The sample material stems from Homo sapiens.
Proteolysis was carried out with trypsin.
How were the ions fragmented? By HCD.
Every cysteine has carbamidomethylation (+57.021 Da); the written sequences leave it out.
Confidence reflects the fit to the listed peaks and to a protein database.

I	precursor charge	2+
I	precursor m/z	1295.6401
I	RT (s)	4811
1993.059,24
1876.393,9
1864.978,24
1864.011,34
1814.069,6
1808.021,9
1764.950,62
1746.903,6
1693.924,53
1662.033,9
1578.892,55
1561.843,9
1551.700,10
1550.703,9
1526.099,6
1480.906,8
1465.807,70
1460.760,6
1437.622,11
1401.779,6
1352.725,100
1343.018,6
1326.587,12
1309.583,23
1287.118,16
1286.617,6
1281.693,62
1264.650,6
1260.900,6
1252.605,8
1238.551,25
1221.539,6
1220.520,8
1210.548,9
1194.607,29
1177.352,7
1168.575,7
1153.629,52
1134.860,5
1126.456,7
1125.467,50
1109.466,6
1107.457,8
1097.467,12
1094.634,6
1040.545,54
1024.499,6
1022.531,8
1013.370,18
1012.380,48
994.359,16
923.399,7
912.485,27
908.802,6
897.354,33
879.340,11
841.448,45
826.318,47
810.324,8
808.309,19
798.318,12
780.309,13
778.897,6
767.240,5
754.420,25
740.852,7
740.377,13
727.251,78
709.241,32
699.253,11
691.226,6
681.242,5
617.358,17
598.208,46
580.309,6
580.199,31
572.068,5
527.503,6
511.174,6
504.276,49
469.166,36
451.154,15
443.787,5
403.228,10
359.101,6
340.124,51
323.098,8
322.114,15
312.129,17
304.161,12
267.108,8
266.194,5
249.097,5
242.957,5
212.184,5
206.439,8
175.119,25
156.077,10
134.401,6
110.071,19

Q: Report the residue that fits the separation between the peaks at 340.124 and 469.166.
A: Peak-to-peak difference 129.042; matches glutamate (E), residue mass 129.043.

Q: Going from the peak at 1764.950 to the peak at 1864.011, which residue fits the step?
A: Gap 99.061: valine (V), residue mass 99.068.

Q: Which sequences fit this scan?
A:
  SN(deam)HEEEVADLLAQIQASHITVER [0.99]

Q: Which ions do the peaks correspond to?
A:
* 175.119 = y1 +R
* 304.161 = y2 +E
* 403.228 = y3 +V
* 504.276 = y4 +T
* 617.358 = y5 +I
* 754.420 = y6 +H
* 841.448 = y7 +S
* 912.485 = y8 +A
* 1040.545 = y9 +Q
* 1153.629 = y10 +I
* 1281.693 = y11 +Q
* 1352.725 = y12 +A
* 1465.807 = y13 +L
* 1578.892 = y14 +L
* 1693.924 = y15 +D
* 1764.950 = y16 +A
* 1864.011 = y17 +V
* 1993.059 = y18 +E
* 1194.607 = y21 2+ +HEE
* 340.124 = b3 +SN(deam)H
* 469.166 = b4 +E
* 598.208 = b5 +E
* 727.251 = b6 +E
* 826.318 = b7 +V
* 897.354 = b8 +A
* 1012.380 = b9 +D
* 1125.467 = b10 +L
* 1238.551 = b11 +L
* 1309.583 = b12 +A
* 1022.531 = y9-H2O
* 1264.650 = y11-NH3
* 322.114 = b3-H2O
* 323.098 = b3-NH3
* 451.154 = b4-H2O
* 580.199 = b5-H2O
* 709.241 = b6-H2O
* 808.309 = b7-H2O
* 879.340 = b8-H2O
* 1107.457 = b10-H2O
* 312.129 = a3
* 699.253 = a6
* 798.318 = a7
* 1097.467 = a10
* 1210.548 = a11
* 1287.118 = parent-NH3 2+
* 249.097 = internal HE-H2O
* 267.108 = internal HE
* 511.174 = internal N(deam)HEE
* 110.071 = H immonium